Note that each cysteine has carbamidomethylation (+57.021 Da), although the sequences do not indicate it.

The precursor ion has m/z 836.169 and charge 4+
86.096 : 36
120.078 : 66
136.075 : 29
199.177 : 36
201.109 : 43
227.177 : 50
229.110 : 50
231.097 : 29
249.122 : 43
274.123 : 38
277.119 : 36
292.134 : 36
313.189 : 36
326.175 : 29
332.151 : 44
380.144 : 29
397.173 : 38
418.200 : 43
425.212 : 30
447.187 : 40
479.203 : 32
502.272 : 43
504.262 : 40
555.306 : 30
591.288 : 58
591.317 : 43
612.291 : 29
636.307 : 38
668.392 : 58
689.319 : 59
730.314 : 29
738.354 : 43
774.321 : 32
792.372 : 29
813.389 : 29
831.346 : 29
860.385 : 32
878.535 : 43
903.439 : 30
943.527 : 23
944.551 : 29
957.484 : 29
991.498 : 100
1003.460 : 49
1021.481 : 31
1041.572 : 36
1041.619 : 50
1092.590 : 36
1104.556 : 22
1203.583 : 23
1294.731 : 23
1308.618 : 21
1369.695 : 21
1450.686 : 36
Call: LLIAQEPLYQCLVTTETFETGVPFSDLEK
How sure: 0.90
Formula: C152H237N33O49S
Calculated monoisotopic mass: 3340.6789 Da
Share of listed intensity explained: 33%
Cleavages seen: 8 of 28
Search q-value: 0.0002
Taxon: Homo sapiens
Peak labels: imm. L/I 86.096 | imm. F 120.078 | imm. Y 136.075 | a2 199.177 | b2 227.177 | int. PFSD 447.187 | y4 504.262 | y5 591.288 | b6 668.392 | y6 738.354 | b8 878.535 | y9 991.498 | b9 1041.619 | y11-H2O 1203.583

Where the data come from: The sample originates from Homo sapiens. Tryptic digest of 4 µg cell lysate injected directly on a 2 m, 100 µm i.d. monolithic silica C18 capillary column; 8 h gradient at 500 nL/min; TripleTOF 5600; UniProt search, 1% FDR. Peptides were produced with trypsin as the protease. What were the spectra measured on? TripleTOF 5600.